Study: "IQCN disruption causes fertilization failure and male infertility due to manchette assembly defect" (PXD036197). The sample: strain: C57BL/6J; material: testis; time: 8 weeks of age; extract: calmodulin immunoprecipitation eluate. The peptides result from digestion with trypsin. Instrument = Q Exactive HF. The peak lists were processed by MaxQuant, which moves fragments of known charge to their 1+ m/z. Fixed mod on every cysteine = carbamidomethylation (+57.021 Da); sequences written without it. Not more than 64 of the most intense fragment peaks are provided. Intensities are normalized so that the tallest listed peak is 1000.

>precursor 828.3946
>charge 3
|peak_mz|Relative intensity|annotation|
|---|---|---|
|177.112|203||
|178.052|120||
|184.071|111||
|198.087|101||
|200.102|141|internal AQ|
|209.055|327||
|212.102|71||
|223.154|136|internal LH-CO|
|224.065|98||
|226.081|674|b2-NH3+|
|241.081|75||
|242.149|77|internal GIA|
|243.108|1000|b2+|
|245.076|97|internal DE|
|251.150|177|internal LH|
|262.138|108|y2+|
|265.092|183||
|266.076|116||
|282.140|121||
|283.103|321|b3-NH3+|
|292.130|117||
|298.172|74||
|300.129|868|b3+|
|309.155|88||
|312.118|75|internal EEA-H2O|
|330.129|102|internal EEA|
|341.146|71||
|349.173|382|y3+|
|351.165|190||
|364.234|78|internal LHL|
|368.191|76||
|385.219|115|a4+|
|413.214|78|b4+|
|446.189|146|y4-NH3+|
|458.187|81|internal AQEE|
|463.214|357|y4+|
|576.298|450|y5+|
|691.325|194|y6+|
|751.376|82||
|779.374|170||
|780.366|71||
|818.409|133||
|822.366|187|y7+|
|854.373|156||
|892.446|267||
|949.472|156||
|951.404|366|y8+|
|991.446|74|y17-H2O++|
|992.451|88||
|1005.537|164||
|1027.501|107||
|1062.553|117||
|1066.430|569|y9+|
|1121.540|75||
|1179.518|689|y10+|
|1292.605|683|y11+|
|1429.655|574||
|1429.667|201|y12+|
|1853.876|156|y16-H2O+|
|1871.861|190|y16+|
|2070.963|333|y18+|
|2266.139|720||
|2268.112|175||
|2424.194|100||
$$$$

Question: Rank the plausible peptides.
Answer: {"NQGIAQEEALHLIDEMDLNSDK": "near certain"}

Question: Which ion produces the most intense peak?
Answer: The peak at m/z 243.108 is b2+: the first 2 residues (NQ), charge 1+.